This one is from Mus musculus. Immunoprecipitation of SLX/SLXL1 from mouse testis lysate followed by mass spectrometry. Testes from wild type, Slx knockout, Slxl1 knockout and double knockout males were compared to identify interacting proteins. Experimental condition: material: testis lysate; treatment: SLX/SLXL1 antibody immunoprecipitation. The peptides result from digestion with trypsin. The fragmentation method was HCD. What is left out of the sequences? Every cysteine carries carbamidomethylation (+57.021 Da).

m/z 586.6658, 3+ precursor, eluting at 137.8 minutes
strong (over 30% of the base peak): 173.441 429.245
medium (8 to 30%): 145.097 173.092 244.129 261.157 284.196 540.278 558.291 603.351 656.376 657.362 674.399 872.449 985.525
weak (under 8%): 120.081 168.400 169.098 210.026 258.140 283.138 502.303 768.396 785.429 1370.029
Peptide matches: {"TAAFVLAVLSQVEPANK": "99%"}
Theoretical neutral mass: 1756.9723 Da; Error: +1.8 ppm; Matched intensity: 65%; Backbone bonds with an ion: 11 of 16; Source protein: RNA helicase (Ddx19b, Q8BZY3); Location: 160-176; Measured neutral mass: 1756.976 Da
Peak annotations:
  120.08 imm(F)
  145.10 a2
  169.10 internal-PA
  173.09 b2
  244.13 b3
  261.16 y2
  283.14 internal-PAN
  284.20 internal-VLA
  429.25 y4
  540.28 y5-H2O
  558.29 y5
  603.35 b6
  656.38 b7-H2O
  657.36 y6
  674.40 b7
  768.40 y7-NH3
  785.43 y7
  872.45 y8
  985.53 y9